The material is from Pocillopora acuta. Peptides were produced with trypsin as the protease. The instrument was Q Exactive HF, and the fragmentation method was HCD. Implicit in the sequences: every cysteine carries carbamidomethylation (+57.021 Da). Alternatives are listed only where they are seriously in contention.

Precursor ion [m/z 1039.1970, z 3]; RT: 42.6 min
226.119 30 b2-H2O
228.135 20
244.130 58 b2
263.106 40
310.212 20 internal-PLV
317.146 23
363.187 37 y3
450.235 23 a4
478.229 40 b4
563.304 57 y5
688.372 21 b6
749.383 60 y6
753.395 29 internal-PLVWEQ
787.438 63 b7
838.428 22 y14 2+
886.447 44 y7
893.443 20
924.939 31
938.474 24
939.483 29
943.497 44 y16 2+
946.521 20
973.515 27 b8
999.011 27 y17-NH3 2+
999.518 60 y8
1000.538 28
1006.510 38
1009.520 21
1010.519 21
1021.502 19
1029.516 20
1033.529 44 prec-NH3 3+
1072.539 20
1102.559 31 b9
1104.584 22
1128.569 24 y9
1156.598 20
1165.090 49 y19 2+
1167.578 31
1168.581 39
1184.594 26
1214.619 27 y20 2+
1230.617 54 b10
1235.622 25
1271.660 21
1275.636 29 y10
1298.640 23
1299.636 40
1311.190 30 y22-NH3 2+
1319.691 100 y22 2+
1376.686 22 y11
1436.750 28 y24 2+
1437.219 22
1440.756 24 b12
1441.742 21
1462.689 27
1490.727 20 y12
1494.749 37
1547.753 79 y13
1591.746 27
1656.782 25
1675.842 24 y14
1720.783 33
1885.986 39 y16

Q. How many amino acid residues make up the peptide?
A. Number of residues: 26.

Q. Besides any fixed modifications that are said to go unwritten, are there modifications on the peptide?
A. No, nothing to report.

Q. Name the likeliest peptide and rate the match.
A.
- KDSFPLVWEQPLKGNTFELHWSITDK (secure)